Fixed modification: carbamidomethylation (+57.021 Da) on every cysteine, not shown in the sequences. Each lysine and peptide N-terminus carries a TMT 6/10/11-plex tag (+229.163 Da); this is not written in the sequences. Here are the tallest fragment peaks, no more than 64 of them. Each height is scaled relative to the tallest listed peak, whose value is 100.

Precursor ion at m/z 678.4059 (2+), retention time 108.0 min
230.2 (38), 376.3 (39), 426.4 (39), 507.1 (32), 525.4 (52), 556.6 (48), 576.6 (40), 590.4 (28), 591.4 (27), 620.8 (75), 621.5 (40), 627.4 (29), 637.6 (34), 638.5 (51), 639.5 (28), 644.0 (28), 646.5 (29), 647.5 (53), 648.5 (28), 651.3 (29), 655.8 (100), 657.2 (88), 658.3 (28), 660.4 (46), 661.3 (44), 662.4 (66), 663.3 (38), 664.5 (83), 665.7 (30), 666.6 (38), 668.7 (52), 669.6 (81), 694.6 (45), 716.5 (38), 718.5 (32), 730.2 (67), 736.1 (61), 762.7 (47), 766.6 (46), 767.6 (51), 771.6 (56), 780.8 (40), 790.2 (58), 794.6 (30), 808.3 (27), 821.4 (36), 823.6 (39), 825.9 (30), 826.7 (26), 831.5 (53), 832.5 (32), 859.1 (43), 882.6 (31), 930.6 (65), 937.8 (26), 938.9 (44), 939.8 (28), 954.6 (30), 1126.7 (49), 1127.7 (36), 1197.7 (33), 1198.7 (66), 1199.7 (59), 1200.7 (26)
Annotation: y5 at 590.4, y6 at 718.5, y7 at 831.5, y8 at 930.6, b2 at 426.4, b3 at 525.4, b4 at 638.5, b5 at 766.6, b6 at 823.6, b7 at 954.6, precursor-H2O++ at 669.6, b4 M+1 at 639.5, y7 M+1 at 832.5
Best match: PVVLQGMQVR (0.99)
Modified residues: only the fixed ones; Monoisotopic mass: 1354.7958 Da; Error: +1.1 ppm; Intensity explained: 20%; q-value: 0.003; Protein: Pecanex-like protein 3 (PCNX3, Q9H6A9); Protein positions: 728-737; Species: Homo sapiens

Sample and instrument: The sample was obtained from Homo sapiens. Digestion: trypsin. Spectra from Orbitrap Fusion, fragmentation method CID. Fragment masses are of low resolution, good to about 0.5 m/z.